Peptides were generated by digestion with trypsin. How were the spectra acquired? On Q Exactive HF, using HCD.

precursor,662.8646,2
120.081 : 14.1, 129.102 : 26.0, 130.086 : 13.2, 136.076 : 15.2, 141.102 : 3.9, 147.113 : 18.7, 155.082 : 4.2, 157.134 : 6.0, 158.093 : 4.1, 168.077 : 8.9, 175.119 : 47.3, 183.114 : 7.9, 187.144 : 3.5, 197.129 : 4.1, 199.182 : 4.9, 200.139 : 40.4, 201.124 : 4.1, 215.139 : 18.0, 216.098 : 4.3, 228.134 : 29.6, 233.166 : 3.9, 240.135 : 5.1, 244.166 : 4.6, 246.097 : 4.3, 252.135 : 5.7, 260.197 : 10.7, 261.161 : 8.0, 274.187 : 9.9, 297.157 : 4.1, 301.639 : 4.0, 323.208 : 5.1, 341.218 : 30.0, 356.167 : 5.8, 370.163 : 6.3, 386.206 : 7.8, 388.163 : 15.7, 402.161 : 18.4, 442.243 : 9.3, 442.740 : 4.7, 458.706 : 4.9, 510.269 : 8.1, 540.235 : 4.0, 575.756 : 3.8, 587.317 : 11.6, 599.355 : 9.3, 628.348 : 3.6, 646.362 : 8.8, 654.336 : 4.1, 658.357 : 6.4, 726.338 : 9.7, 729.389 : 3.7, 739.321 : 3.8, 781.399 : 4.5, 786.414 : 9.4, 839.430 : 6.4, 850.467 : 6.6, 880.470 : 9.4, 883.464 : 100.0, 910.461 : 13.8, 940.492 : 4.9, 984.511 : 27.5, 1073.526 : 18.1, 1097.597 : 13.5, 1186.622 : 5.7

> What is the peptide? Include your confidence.
NLLTPGAAPEVSR (prob. 0.98)

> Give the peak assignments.
* 175.119 = y1
* 587.317 = y5
* 658.357 = y6
* 729.389 = y7
* 786.414 = y8
* 883.464 = y9
* 984.511 = y10
* 1097.597 = y11
* 228.134 = b2
* 341.218 = b3
* 158.093 = y1-NH3
* 323.208 = b3-H2O
* 200.139 = a2
* 155.082 = internal PG
* 187.144 = internal LT-CO
* 197.129 = internal LT-H2O
* 215.139 = internal LT
* 240.135 = internal AAP
* 297.157 = internal PGAA

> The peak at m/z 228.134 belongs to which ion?
It is b2 at m/z 228.134: the first 2 residues (NL), charge 1+.